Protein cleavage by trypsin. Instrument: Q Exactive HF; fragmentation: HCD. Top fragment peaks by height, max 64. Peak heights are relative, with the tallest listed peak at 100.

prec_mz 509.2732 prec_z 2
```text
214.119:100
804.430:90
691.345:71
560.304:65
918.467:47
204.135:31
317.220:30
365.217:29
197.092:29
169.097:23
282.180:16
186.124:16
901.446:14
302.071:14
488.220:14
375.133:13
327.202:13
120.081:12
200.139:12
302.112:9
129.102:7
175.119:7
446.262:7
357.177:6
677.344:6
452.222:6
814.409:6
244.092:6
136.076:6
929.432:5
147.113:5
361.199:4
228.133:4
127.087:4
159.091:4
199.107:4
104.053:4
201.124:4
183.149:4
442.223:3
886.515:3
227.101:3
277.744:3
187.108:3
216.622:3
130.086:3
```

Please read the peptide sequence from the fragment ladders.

The uncharged mass of the precursor at m/z 509.2732 (2+) is 1016.532 Da.

Start at 19.018 (water plus a proton) and follow the y series from the C-terminus:
y1 147.113: +128.095 = K
y2 204.135: +57.022 = G
y3 317.220: +113.085 = L/I
y4 446.262: +129.042 = E
y5 560.304: +114.042 = N
y6 691.345: +131.041 = M
y7 804.430: +113.085 = L/I
y8 918.467: +114.037 = N
From the final y ion to the full peptide (MH+): 99.07 = V

Reading the b ions from the N-terminus, with a proton (1.007) as the start:
b2 214.119: +213.112 = a mass that would fit G + R, or N + V
b3 327.202: +113.083 = L/I
b? 814.409: +487.207 = a gap, left open
MH+ - H2O - last b ion: 185.12 = a mass that would fit G + K

Peptide match VNLMNELGK; calc. mass 1016.532 Da. The ladders do not distinguish L from I.

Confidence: 0.99
Annotated peaks:
104.053 → immonium M
129.102 → y_1-H2O
130.086 → y_1-NH3
147.113 → y_1
186.124 → a_2
187.108 → y_2-NH3
197.092 → b_2-NH3
200.139 → internal-NL-CO
204.135 → y_2
214.119 → b_2
228.133 → internal-NL
244.092 → internal-NE
317.220 → y_3
327.202 → b_3
357.177 → internal-NEL
375.133 → internal-MNE
446.262 → y_4
488.220 → internal-LMNE
560.304 → y_5
691.345 → y_6
804.430 → y_7
814.409 → b_7
901.446 → y_8-NH3
918.467 → y_8